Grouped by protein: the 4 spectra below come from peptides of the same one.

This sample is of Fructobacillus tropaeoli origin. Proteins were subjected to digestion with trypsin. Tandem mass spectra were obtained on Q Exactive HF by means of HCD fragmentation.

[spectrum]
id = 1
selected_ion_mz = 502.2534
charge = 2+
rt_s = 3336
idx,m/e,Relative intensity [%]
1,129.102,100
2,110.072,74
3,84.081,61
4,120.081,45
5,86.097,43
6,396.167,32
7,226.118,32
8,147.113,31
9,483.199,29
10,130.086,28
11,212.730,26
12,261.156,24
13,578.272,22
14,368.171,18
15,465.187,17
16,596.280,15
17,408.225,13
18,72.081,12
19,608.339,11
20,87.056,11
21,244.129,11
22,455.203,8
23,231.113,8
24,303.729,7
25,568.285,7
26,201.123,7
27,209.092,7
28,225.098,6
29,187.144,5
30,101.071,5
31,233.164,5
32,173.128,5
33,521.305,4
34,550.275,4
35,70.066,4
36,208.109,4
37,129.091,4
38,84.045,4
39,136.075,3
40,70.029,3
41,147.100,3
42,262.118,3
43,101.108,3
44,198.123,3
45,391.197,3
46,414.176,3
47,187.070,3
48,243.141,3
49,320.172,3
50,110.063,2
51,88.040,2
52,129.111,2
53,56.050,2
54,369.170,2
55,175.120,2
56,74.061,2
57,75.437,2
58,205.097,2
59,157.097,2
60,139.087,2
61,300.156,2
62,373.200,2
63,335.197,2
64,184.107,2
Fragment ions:
147.11 y1
261.16 y2
408.23 y3
521.31 y4
608.34 y5
373.20 y6^2+
396.17 b3
483.20 b4
596.28 b5
129.10 y1-H2O
130.09 y1-NH3
244.13 y2-NH3
391.20 y3-NH3
465.19 b4-H2O
578.27 b5-H2O
84.05 a1
231.11 a2
368.17 a3
455.20 a4
568.29 a5
173.13 int. SL-CO
201.12 int. SL
225.10 int. HS
262.12 int. FN
84.08 imm. K-NH3
86.10 imm. L/I
87.06 imm. N
101.07 imm. Q
101.11 imm. K
110.07 imm. H
120.08 imm. F
Putative peptide: [Gln->pyro-Glu]-QFHSLFNK, 99%

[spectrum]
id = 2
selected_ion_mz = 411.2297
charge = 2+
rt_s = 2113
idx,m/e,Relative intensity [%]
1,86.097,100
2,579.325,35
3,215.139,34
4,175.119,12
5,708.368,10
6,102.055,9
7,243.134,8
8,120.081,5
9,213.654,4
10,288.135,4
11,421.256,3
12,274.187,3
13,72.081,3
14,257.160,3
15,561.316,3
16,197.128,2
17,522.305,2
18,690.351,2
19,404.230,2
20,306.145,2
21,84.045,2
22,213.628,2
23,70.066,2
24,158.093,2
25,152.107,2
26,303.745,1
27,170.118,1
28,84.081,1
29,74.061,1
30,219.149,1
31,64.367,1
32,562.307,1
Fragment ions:
175.12 y1
274.19 y2
421.26 y3
522.31 y4
579.33 y5
708.37 y6
243.13 b2
158.09 y1-NH3
257.16 y2-NH3
404.23 y3-NH3
561.32 y5-H2O
690.35 y6-H2O
215.14 a2
288.14 int. GTF-H2O
306.15 int. GTF
72.08 imm. V
74.06 imm. T
84.05 imm. E-H2O
86.10 imm. L/I
102.06 imm. E
120.08 imm. F
Putative peptide: LEGTFVR, 99%

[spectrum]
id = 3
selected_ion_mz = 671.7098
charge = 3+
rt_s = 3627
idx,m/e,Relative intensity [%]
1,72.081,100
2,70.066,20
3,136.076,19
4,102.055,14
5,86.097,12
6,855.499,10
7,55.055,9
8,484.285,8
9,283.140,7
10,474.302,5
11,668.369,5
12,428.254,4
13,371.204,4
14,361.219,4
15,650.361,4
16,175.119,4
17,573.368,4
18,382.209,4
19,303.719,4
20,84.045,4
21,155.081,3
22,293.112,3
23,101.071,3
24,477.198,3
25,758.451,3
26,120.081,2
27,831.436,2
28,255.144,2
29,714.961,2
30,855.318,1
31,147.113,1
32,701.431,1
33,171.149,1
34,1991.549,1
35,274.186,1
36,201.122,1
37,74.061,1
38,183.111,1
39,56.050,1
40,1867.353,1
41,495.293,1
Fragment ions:
175.12 y1
274.19 y2
361.22 y3
474.30 y4
573.37 y5
701.43 y6
758.45 y7
855.50 y8
428.25 y8^2+
371.20 b3
484.29 b4
668.37 b6
831.44 b7
120.08 b2-NH3^2+
650.36 b6-H2O
155.08 int. PG
183.11 int. IS-H2O
201.12 int. IS
283.14 int. PGQ
293.11 int. YE
382.21 int. VPGQ
477.20 int. PSYE
495.29 int. PGQVI
70.07 imm. P
72.08 imm. V
84.05 imm. E-H2O
86.10 imm. L/I
101.07 imm. Q
102.06 imm. E
136.08 imm. Y
Putative peptide: RVDIPSYEVVPGQVISVR, 99%

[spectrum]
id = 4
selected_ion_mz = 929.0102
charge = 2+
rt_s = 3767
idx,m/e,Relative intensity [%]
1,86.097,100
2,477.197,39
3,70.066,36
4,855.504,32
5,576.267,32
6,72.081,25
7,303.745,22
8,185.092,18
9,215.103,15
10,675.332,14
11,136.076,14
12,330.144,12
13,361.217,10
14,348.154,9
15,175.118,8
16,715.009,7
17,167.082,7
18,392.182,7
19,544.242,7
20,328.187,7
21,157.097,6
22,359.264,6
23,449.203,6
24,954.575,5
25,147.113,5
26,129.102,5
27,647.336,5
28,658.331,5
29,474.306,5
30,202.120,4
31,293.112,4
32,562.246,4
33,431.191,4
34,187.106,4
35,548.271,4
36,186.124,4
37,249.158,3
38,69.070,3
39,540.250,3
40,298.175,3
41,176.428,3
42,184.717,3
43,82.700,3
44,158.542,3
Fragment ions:
175.12 y1
361.22 y3
474.31 y4
855.50 y8
954.58 y9
215.10 b2
328.19 b3
675.33 b6
187.11 a2
647.34 a6
157.10 int. PS-CO
167.08 int. PS-H2O
185.09 int. PS
293.11 int. YE
298.18 int. IPS
330.14 int. PSY-H2O
348.15 int. PSY
392.18 int. YEV
477.20 int. PSYE
576.27 int. PSYEV
70.07 imm. P
72.08 imm. V
86.10 imm. L/I
136.08 imm. Y
Putative peptide: VDIPSYEVVPGQVISVR, 99%

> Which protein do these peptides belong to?
Small ribosomal subunit protein uS4 (rpsD, A0A3F3HEL2).

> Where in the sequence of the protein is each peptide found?
QFHSLFNK (67-74), RVDIPSYEVVPGQVISVR (126-143), VDIPSYEVVPGQVISVR (127-143), LEGTFVR (173-179).

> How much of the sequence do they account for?
They account for 33 of the protein's 203 residues (16%).